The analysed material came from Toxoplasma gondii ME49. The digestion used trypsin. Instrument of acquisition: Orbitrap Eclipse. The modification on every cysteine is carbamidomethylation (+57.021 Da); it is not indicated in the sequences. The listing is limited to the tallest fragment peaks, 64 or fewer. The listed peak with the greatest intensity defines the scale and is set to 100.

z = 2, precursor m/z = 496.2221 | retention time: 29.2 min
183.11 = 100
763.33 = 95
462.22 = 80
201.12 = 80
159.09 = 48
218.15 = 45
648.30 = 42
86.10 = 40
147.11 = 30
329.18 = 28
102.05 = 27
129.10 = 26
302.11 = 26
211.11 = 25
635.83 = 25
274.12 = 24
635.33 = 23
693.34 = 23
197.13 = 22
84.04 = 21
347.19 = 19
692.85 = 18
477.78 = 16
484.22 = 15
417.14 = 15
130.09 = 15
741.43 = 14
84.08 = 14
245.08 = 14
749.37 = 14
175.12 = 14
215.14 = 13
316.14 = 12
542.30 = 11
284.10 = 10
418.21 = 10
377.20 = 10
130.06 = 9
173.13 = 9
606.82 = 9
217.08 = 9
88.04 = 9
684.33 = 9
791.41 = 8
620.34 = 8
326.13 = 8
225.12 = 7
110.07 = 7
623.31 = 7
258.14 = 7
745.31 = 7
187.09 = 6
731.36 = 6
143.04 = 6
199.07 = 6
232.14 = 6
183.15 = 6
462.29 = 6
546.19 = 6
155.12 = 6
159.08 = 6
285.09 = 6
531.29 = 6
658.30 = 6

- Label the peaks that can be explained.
  y1: 147.11
y2: 218.15
y3: 347.19
y4: 462.22
y5: 648.30
y6: 763.33
y1-H2O: 129.10
y1-NH3: 130.09
y3-H2O: 329.18
y5-NH3²⁺: 316.14
y6-H2O: 745.31
b2-H2O: 211.11
b3-H2O: 326.13
a1: 102.05
a2: 201.12
internal DE-CO: 217.08
internal DE: 245.08
internal DW-CO: 274.12
internal DW: 302.11
internal DWD: 417.14
internal DWDE: 546.19
Imm-E-H2O: 84.04
Imm-K-NH3: 84.08
Imm-D: 88.04
Imm-W: 159.09

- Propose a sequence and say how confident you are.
  EVDWDEAK
Confidence in the match: very high